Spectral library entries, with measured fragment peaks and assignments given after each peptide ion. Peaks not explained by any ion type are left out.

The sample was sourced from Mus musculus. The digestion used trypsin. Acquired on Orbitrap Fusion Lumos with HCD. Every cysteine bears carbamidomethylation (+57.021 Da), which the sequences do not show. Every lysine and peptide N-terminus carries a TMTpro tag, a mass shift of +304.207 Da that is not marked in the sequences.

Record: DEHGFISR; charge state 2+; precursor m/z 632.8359
```
110.072;0.051 "immonium H"
112.087;0.027 "immonium R-NH3"
158.093;0.038 "y(1)-NH3"
175.119;0.289 "y(1)"
245.125;0.057 "y(2)-NH3"
262.151;0.076 "y(2)"
305.215;0.027 "intact tag"
324.130;0.029 "internal-EHG"
342.157;0.033 "internal-HGF"
372.187;0.548 "b(4)^2"
375.235;0.064 "y(3)"
420.242;0.286 "b(1)"
445.721;0.340 "b(5)^2"
455.241;0.027 "internal-HGFI"
471.201;0.028 "internal-EHGF"
502.263;0.065 "b(6)^2"
521.290;0.051 "a(2)"
522.305;0.043 "y(4)"
536.774;0.051 "b(7)-H2O^2"
545.778;0.034 "b(7)^2"
549.285;0.175 "b(2)"
579.326;0.145 "y(5)"
623.831;0.171 "prec-H2O^2"
624.322;0.082 "prec-NH3^2"
658.351;0.055 "a(3)"
686.346;0.082 "b(3)"
699.363;0.047 "y(6)-NH3"
716.386;0.570 "y(6)"
743.368;0.086 "b(4)"
827.420;0.087 "y(7)-H2O"
828.404;0.044 "y(7)-NH3"
845.429;1.000 "y(7)"
862.440;0.060 "a(5)"
890.435;0.119 "b(5)"
1003.519;0.056 "b(6)"
1072.534;0.049 "b(7)-H2O"
```
Confidence in the match: very strong, 99%